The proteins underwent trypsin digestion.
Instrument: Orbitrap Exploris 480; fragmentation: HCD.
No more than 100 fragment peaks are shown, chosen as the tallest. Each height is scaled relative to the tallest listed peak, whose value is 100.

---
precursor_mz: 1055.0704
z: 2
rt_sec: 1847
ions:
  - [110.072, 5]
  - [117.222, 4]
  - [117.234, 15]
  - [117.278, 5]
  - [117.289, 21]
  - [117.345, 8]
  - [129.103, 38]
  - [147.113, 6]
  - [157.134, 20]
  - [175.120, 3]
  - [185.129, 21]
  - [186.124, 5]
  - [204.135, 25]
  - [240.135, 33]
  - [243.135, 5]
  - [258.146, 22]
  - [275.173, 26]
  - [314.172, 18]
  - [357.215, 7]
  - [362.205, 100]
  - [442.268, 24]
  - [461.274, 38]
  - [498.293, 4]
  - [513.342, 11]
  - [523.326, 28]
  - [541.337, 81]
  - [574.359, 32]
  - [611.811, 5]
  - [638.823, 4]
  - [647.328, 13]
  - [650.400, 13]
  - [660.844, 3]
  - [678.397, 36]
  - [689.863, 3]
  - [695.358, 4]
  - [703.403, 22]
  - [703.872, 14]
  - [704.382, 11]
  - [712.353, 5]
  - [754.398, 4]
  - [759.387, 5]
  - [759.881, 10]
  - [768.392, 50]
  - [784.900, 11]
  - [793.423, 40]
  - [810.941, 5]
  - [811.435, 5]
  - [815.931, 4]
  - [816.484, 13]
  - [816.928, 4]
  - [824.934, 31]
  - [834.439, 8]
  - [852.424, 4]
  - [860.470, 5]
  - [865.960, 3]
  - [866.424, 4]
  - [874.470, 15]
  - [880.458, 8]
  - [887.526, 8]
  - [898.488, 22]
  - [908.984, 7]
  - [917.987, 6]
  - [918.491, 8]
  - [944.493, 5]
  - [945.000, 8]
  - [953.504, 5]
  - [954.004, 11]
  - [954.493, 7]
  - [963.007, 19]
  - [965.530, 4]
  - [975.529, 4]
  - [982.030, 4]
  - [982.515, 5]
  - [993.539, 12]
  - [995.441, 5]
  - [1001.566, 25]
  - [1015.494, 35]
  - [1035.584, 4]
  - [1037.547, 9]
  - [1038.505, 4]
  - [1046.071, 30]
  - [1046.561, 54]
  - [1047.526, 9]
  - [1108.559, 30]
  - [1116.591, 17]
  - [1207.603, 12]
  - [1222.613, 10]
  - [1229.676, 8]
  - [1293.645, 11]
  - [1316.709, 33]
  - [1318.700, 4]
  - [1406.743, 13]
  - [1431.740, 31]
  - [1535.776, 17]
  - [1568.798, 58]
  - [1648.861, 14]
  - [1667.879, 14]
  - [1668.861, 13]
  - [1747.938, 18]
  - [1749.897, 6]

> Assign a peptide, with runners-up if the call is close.
1. AIEKVHDSLDNALELVSAGK, secure, 99%

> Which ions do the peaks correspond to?
| m/z | ion |
|---|---|
| 110.072 | H immonium |
| 129.103 | y1-H2O |
| 147.113 | y1 |
| 157.134 | a2 |
| 185.129 | b2 |
| 186.124 | y2-H2O |
| 204.135 | y2 |
| 243.135 | int. IE |
| 258.146 | y3-NH3 |
| 275.173 | y3 |
| 314.172 | b3 |
| 357.215 | int. EKV |
| 362.205 | y4 |
| 442.268 | b4 |
| 461.274 | y5 |
| 513.342 | a5 |
| 523.326 | b5-H2O |
| 541.337 | b5 |
| 574.359 | y6 |
| 611.811 | b11++ |
| 647.328 | b12++ |
| 650.400 | a6 |
| 678.397 | b6 |
| 695.358 | b13-NH3++ |
| 703.403 | y7 |
| 703.872 | b13++ |
| 759.387 | b14-H2O++ |
| 759.881 | b14-NH3++ |
| 768.392 | b14++ |
| 784.900 | y15++ |
| 793.423 | b7 |
| 815.931 | b15-H2O++ |
| 816.484 | y8 |
| 824.934 | b15++ |
| 834.439 | y16++ |
| 865.960 | b16-NH3++ |
| 874.470 | b16++ |
| 880.458 | b8 |
| 887.526 | y9 |
| 898.488 | y17++ |
| 908.984 | b17-H2O++ |
| 917.987 | b17++ |
| 918.491 | b17++ isotope |
| 944.493 | b18-H2O++ |
| 945.000 | b18-H2O++ isotope |
| 953.504 | b18++ |
| 954.004 | y18-H2O++ |
| 954.493 | y18-NH3++ |
| 963.007 | y18++ |
| 975.529 | b9-H2O |
| 993.539 | b9 |
| 1001.566 | y10 |
| 1046.071 | p-H2O++ |
| 1046.561 | p-NH3++ |
| 1108.559 | b10 |
| 1116.591 | y11 |
| 1222.613 | b11 |
| 1229.676 | y12 |
| 1293.645 | b12 |
| 1316.709 | y13 |
| 1406.743 | b13 |
| 1431.740 | y14 |
| 1535.776 | b14 |
| 1568.798 | y15 |
| 1648.861 | b15 |
| 1667.879 | y16 |
| 1747.938 | b16 |

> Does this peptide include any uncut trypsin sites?
The peptide has 1, after K4.

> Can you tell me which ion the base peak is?
Peak m/z 362.205 -> y4: the last 4 residues (SAGK), charge 1+.